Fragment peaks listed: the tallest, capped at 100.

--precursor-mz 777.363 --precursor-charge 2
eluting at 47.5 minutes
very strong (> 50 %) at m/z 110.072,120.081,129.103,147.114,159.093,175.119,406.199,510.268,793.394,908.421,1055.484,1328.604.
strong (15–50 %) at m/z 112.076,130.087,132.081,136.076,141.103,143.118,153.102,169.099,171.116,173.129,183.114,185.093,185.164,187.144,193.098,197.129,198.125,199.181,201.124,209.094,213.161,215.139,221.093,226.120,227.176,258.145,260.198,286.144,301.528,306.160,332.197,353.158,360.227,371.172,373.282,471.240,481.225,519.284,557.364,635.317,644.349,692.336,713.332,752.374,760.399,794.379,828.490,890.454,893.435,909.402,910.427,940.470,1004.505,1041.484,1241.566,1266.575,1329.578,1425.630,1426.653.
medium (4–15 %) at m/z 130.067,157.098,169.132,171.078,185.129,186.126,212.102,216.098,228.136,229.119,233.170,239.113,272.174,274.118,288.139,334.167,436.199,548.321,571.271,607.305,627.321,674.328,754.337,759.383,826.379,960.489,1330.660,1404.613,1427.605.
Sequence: [Carbamidomethyl]-APSWFDTGLSEMR
Assignment confidence: favoured, 80%
Lower-ranked matches: another sequence or form (outside chance, 20%)
Neutral mass: 1552.711 Da
Matched peaks: 120.081 Imm-F, 159.093 Imm-W, 175.119 y1, 198.125 a2, 226.120 b2, 258.145 internal-GLS, 306.160 y2, 371.172 internal-PSW, 481.225 b4-H2O, 635.317 y5, 674.328 y6-H2O, 692.336 y6, 713.332 y12²⁺, 793.394 y7, 908.421 y8, 1055.484 y9, 1241.566 y10, 1328.604 y11, 1425.630 y12

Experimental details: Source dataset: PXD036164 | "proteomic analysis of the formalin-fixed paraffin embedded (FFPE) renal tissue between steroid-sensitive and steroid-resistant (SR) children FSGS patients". The biological material was derived from Homo sapiens. Pediatric focal segmental glomerulosclerosis patients were compared by steroid response to find proteins and pathways linked to steroid resistance. Formalin-fixed paraffin-embedded renal biopsies from steroid-sensitive and steroid-resistant patients were profiled by label-free LC-MS/MS proteomics. The peptides result from digestion with trypsin. The instrument was Q Exactive HF, and the fragmentation method was HCD.